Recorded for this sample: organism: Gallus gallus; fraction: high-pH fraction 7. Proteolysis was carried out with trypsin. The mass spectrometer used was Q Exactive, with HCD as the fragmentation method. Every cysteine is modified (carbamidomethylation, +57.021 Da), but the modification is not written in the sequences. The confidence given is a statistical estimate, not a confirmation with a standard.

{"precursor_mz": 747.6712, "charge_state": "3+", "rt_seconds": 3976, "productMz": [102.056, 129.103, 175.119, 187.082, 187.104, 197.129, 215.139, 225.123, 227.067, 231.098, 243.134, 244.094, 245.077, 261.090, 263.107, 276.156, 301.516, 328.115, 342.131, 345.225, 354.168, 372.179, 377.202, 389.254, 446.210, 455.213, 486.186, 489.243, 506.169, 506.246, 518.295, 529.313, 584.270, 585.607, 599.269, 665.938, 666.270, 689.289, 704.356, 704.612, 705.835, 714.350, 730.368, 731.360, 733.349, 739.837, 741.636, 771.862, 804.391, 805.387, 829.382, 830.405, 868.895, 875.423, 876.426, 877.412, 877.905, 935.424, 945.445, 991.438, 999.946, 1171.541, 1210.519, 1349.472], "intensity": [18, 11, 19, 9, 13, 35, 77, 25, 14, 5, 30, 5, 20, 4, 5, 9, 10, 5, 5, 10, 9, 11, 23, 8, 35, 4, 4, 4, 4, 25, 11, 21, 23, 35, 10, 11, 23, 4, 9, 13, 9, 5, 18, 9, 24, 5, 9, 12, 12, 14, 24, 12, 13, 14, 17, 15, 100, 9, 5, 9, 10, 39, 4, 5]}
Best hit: EIEDPN[Deamidated]DQKPEDWDERPK, high, 98%
PTMs: deamidation on N6
Molecular formula: C95H141N25O38
Error: +2.2 ppm
Intensity explained: 52%
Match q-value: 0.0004
Observed mass: 2239.992 Da
Stretches of unproven order: E1-I2, Q8-K9, W13-D14, E15-K18
Fragment assignments:
y4: 529.313
y6: 830.405
y7: 945.445
y9: 1171.541
y11++: 714.350
y12++: 771.862
y13++: 829.382
y14++: 877.905
y15++: 935.424
y16++: 999.946
b2: 243.134
b3: 372.179
b10++: 584.270
y1-H2O: 129.103
y11-NH3++: 705.835
y14-H2O++: 868.895
y16-NH3++: 991.438
b2-H2O: 225.123
b3-H2O: 354.168
a1: 102.056
a2: 215.139
ED-H2O internal: 227.067
DQ internal: 244.094
ED internal: 245.077
DPN[Deamidated] internal: 328.115
EDP internal: 342.131
IEDP internal: 455.213